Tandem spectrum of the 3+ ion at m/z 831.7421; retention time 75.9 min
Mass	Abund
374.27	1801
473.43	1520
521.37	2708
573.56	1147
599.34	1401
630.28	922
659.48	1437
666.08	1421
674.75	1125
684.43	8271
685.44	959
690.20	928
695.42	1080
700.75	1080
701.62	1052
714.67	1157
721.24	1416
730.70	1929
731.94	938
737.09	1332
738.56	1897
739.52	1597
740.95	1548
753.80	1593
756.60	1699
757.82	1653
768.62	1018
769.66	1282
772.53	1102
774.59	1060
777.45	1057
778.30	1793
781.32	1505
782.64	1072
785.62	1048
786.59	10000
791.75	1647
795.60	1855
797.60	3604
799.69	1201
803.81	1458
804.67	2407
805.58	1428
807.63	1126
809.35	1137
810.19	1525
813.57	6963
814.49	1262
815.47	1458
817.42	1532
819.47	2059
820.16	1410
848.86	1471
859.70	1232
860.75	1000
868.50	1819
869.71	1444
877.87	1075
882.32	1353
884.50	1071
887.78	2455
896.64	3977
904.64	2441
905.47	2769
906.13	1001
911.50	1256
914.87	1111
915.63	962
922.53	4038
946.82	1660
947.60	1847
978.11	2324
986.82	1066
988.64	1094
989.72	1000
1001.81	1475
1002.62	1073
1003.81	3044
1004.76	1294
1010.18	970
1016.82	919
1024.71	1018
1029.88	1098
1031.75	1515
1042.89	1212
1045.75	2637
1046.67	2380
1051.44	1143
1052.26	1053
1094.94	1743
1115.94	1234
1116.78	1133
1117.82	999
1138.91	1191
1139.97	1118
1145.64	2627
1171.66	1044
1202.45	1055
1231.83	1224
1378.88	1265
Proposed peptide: MEEIARSSIQITGALEDQM(ox)NQL
P(correct): 70%
Ions assigned: b17++ = 922.53; y4 = 521.37; b10 = 1145.64; y3 = 374.27; b7 = 817.42; b10++ = 573.56

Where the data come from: Conditions of this sample: organism: groundwater microbial community; material: filtered groundwater biomass; setting: high-CO2 cold-water geyser groundwater; extract: SDS protein extract, in-gel tryptic digest. Proteins were cut into peptides with trypsin. MS/MS on LTQ Orbitrap Elite, fragmentation by CID. Fragment m/z values are accurate only to about 0.5.